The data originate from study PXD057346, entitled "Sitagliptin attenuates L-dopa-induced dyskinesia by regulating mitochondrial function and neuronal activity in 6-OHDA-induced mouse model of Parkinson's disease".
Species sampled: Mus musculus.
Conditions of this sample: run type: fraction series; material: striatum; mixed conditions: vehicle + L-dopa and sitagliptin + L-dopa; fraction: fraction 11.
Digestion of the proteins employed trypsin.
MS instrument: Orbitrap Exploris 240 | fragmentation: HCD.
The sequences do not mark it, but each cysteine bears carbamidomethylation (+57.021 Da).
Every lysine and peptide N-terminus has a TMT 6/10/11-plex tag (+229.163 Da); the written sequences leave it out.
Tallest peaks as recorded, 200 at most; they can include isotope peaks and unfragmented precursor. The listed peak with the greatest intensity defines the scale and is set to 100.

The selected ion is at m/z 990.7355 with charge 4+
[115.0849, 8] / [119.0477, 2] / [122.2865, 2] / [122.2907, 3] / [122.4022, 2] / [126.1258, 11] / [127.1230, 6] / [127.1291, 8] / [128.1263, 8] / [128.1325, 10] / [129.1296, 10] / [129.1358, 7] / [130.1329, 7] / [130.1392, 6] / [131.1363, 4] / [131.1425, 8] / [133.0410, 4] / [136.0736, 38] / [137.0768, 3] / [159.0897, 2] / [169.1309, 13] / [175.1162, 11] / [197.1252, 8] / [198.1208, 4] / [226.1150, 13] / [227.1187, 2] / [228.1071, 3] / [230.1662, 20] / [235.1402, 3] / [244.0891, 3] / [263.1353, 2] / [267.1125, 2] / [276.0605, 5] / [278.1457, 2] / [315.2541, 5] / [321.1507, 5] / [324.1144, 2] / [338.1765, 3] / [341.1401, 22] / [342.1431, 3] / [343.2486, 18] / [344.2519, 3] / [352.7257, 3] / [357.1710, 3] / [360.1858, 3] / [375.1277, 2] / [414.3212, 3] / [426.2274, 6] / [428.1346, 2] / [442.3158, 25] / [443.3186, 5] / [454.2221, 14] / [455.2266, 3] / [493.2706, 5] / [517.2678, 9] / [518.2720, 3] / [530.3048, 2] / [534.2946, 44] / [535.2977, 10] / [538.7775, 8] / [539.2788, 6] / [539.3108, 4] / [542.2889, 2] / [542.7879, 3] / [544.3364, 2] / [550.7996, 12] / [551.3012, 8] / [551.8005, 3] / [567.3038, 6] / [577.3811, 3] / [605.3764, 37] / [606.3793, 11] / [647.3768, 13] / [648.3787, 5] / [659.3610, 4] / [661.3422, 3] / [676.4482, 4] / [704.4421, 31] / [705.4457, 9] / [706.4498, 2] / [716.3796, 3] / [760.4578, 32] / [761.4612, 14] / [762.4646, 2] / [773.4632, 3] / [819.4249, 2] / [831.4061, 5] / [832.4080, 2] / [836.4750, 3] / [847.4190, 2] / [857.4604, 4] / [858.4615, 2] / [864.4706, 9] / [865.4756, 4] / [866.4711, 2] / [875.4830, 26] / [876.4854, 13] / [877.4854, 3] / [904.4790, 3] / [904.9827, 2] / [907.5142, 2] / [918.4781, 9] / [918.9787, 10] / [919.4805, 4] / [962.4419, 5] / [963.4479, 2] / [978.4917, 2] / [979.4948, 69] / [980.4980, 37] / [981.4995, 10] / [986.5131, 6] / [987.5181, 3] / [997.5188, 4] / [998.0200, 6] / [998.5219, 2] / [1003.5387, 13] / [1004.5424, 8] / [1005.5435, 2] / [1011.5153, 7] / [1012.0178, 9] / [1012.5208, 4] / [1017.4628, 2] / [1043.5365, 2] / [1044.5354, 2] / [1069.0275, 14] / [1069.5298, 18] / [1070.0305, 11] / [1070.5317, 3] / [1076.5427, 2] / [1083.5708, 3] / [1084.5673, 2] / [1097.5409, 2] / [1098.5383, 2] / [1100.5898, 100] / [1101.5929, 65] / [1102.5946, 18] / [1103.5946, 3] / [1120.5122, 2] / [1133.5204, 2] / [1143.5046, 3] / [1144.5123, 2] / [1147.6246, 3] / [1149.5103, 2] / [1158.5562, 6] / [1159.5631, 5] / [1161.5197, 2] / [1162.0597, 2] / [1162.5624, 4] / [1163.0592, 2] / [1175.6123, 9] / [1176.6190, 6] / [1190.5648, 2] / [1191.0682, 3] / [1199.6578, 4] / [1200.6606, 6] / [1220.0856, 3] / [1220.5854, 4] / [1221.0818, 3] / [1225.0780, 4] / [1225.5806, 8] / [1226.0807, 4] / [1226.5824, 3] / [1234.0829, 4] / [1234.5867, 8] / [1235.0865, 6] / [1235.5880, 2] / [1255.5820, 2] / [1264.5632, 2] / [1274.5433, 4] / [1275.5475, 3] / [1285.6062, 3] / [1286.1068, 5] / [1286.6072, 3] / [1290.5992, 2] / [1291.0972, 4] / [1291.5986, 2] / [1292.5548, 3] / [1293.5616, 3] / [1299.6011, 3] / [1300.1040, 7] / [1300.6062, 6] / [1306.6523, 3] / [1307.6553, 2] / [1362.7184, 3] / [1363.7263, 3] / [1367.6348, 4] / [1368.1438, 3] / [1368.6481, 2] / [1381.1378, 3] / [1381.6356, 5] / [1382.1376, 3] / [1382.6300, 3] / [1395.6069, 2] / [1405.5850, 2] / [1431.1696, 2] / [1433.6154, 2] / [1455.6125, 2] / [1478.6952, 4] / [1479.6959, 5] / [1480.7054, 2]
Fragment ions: 175.1162 (y1 +R), 338.1765 (y2 +Y), 534.2946 (y4 +PV), 647.3768 (y5 +L), 760.4578 (y6 +L), 875.4830 (y7 +D), 1003.5387 (y8 +Q), 1100.5898 (y9 +P), 550.7996 (y9^2), 1199.6578 (y10 +V), 1362.7184 (y11 +Y), 343.2486 (b1 +L), 442.3158 (b2 +V), 605.3764 (b3 +Y), 704.4421 (b4 +V), 864.4706 (b5 +C), 979.4948 (b6 +D), 1076.5427 (b7 +P), 1175.6123 (b8 +V), 1306.6523 (b9 +M), 1478.6952 (b11 +GD), 918.4781 (b12^2 +K), 1011.5153 (b13^2 +W), 1069.0275 (b14^2 +N[+0.9840]), 1097.5409 (b15^2 +G), 1162.0597 (b16^2 +E), 1190.5648 (b17^2 +G), 1234.0829 (b18^2 +S), 1299.6011 (b19^2 +M), 1381.1378 (b20^2 +Y), 321.1507 (y2-NH3), 517.2678 (y4-NH3), 986.5131 (y8-NH3), 493.2706 (y8-H2O^2), 1083.5708 (y9-NH3), 542.2889 (y9-NH3^2), 1225.0780 (b18-H2O^2), 1225.5806 (b18-NH3^2), 1290.5992 (b19-H2O^2), 1291.0972 (b19-NH3^2), 315.2541 (a1), 414.3212 (a2), 577.3811 (a3), 676.4482 (a4), 836.4750 (a5), 1147.6246 (a8), 169.1309 (int(PV-CO)), 197.1252 (int(PV)), 198.1208 (int(PQ-CO)), 226.1150 (int(PQ)), 235.1402 (int(VY-CO)), 244.0891 (int(QD)), 263.1353 (int(VY)), 276.0605 (int(CD)), 341.1401 (int(PQD)), 357.1710 (int(QDL)), 360.1858 (int(YVP)), 375.1277 (int(VCD)), 454.2221 (int(PQDL)), 530.3048 (int(GDK)), 544.3364 (int(KW)), 567.3038 (int(PQDLL)), 659.3610 (int(DKW)), 661.3422 (int(MGDK)), 716.3796 (int(GDKW)), 857.4604 (int(PVMGDK)), 133.0410 (Imm-C(cam)), 136.0736 (Imm-Y), 159.0897 (Imm-W), 230.1662 (whole tag), 126.1258 (reporter), 127.1230 (reporter), 127.1291 (reporter), 128.1263 (reporter), 128.1325 (reporter), 129.1296 (reporter), 129.1358 (reporter), 130.1329 (reporter), 130.1392 (reporter), 131.1363 (reporter), 131.1425 (reporter), 137.0768 (Imm-Y+i), 227.1187 (int(PQ)+i), 342.1431 (int(PQD)+i), 344.2519 (b1+i), 443.3186 (b2+i), 455.2266 (int(PQDL)+i), 518.2720 (y4-NH3+i), 535.2977 (y4+i), 542.7879 (y9-NH3^2+i), 551.3012 (y9^2+i), 551.8005 (y9^2+2i), 606.3793 (b3+i), 648.3787 (y5+i), 705.4457 (b4+i), 706.4498 (b4+2i), 761.4612 (y6+i), 762.4646 (y6+2i), 858.4615 (int(PVMGDK)+i), 865.4756 (b5+i), 866.4711 (b5+2i), 876.4854 (y7+i), 877.4854 (y7+2i), 918.9787 (b12^2+i), 919.4805 (b12^2+2i), 980.4980 (b6+i), 981.4995 (b6+2i), 987.5181 (y8-NH3+i), 1004.5424 (y8+i), 1005.5435 (y8+2i), 1012.0178 (b13^2+i), 1012.5208 (b13^2+2i), 1069.5298 (b14^2+i), 1070.0305 (b14^2+2i), 1070.5317 (b14^2+3i), 1084.5673 (y9-NH3+i), 1101.5929 (y9+i), 1102.5946 (y9+2i), 1103.5946 (y9+3i), 1162.5624 (b16^2+i), 1163.0592 (b16^2+2i), 1176.6190 (b8+i), 1191.0682 (b17^2+i), 1200.6606 (y10+i), 1226.0807 (b18-NH3^2+i), 1226.5824 (b18-NH3^2+2i), 1234.5867 (b18^2+i), 1235.0865 (b18^2+2i), 1235.5880 (b18^2+3i), 1291.5986 (b19-NH3^2+i), 1300.1040 (b19^2+i), 1300.6062 (b19^2+2i), 1307.6553 (b9+i), 1363.7263 (y11+i), 1381.6356 (b20^2+i), 1382.1376 (b20^2+2i), 1382.6300 (b20^2+3i), 1479.6959 (b11+i), 1480.7054 (b11+2i)
Ranking:
- LVYVCDPVMGDKWN[+0.9840]GEGSMYVPQDLLPVYR 98%
Elemental formula: C174[13C]8H277N39[15N]2O51S3 | Calculated monoisotopic mass: 3958.9713 Da | Precursor error: -14.7 ppm | Precursor neutral mass: 3958.913 Da | Residues whose order the peaks leave open: G10-D11, P27-V28